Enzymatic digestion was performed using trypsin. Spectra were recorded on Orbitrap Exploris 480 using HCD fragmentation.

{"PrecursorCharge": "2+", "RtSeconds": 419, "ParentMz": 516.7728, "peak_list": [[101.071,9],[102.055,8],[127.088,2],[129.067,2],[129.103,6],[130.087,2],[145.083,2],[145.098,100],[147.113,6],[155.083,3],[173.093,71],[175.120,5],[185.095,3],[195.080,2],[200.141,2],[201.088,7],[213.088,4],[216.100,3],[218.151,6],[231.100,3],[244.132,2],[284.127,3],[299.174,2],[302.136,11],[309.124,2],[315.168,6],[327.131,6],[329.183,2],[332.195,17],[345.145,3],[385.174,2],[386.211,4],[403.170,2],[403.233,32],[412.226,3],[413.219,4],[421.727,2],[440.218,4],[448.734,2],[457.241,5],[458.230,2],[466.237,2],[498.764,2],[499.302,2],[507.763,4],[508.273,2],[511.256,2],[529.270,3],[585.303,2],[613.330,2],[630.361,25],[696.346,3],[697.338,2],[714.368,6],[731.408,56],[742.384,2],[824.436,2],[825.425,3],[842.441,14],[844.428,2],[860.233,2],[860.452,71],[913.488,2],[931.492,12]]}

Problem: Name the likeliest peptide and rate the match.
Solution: TAETNLANAK - 99%

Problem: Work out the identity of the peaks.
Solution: 102.055 is immonium E, 129.103 is y1-H2O, 130.087 is y1-NH3, 145.098 is a2, 147.113 is y1, 155.083 is b2-H2O, 173.093 is b2, 200.141 is y2-H2O, 201.088 is int. AE, 213.088 is int. ET-H2O, 216.100 is int. TN, 218.151 is y2, 231.100 is int. ET, 284.127 is b3-H2O, 299.174 is int. NLA, 302.136 is b3, 315.168 is y3-NH3, 327.131 is int. ETN-H2O, 329.183 is int. TNL, 332.195 is y3, 345.145 is int. ETN, 385.174 is b4-H2O, 403.233 is y4, 413.219 is int. NLAN, 421.727 is y8-H2O(2+), 457.241 is y9-H2O(2+), 458.230 is int. ETNL, 507.763 is precursor-H2O(2+), 613.330 is y6-NH3, 630.361 is y6, 731.408 is y7, 842.441 is y8-H2O, 860.452 is y8, 931.492 is y9

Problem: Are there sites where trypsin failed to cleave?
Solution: None.

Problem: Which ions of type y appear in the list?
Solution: y1, y2, y3, y4, y6, y7, y8 and y9.

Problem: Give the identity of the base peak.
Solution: The ion observed at m/z 145.098 is a2. It represents the first 2 residues (TA), charge 1+, minus CO.